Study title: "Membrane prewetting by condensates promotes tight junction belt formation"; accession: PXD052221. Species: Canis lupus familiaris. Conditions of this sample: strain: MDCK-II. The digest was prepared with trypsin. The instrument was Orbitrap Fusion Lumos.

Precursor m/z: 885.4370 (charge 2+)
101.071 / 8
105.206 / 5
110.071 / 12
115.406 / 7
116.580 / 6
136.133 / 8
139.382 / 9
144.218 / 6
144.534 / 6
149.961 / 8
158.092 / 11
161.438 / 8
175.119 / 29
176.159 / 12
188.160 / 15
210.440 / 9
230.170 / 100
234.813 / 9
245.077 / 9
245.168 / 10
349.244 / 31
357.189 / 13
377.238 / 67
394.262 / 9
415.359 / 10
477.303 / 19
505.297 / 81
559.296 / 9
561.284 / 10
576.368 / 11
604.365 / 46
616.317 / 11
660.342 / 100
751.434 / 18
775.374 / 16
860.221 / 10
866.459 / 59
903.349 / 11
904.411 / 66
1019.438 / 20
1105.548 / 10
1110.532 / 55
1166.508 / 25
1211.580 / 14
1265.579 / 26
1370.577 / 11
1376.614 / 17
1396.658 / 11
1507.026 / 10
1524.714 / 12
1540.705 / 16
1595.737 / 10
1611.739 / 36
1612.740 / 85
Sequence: [TMT6plex]-FQVFDEDTGQQAR, 99%
Calculated monoisotopic mass: 1768.8583 Da
Bond coverage: 11 of 12
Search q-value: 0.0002
Source protein: Desmoglein 3 (DSG2, A0A8C0SFV3)
Residues: 411-423
Species: Canis lupus
Observed mass: 1768.859 Da
Peak identities: 101.071 [imm(Q)], 158.092 [y1-NH3], 175.119 [y1], 230.170 [tag ion], 245.077 [DE internal], 349.244 [a1], 357.189 [y3-NH3], 377.238 [b1], 477.303 [a2], 505.297 [b2], 559.296 [y5], 576.368 [a3], 604.365 [b3], 660.342 [y6], 751.434 [b4], 775.374 [y7], 866.459 [b5], 904.411 [y8], 1019.438 [y9], 1110.532 [b7], 1166.508 [y10], 1211.580 [b8], 1265.579 [y11], 1376.614 [y12-NH3], 1396.658 [b10], 1524.714 [b11]